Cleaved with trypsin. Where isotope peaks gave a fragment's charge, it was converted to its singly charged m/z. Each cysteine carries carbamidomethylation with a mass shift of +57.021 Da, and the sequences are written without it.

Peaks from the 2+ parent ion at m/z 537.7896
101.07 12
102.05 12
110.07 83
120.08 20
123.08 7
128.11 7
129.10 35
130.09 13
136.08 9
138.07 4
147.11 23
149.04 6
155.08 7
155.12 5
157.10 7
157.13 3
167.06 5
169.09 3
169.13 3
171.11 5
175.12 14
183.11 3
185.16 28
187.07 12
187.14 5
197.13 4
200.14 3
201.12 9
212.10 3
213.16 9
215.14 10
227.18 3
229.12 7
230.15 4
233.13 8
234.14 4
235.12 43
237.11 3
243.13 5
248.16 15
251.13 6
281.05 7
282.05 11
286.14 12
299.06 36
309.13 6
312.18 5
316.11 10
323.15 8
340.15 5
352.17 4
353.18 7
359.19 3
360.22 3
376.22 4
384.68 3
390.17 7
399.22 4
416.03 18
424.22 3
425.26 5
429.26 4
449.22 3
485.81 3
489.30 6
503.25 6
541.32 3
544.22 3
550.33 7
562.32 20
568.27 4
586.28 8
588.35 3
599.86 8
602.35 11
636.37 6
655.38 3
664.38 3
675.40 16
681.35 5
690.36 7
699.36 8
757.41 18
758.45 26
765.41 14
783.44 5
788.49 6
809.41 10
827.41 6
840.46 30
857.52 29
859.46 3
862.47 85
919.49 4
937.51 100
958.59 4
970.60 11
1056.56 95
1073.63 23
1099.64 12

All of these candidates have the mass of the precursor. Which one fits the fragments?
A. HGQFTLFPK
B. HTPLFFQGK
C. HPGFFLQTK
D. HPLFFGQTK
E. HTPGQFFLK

Option C, HPGFFLQTK. The b and y ion matches total 4 for A, 2 for B, 12 for C, 8 for D and 2 for E.

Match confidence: very strong
Assignments:
  147.11 y1
  248.16 y2
  376.22 y3
  489.30 y4
  636.37 y5
  783.44 y6
  840.46 y7
  937.51 y8
  235.12 b2
  586.28 b5
  699.36 b6
  827.41 b7
  129.10 y1-18
  130.09 y1-17
  230.15 y2-18
  359.19 y3-17
  568.27 b5-18
  681.35 b6-18
  809.41 b7-18
  352.17 internal GFF
  449.22 internal PGFF
  690.36 internal PGFFLQ
  101.07 imm. Q
  110.07 imm. H
  120.08 imm. F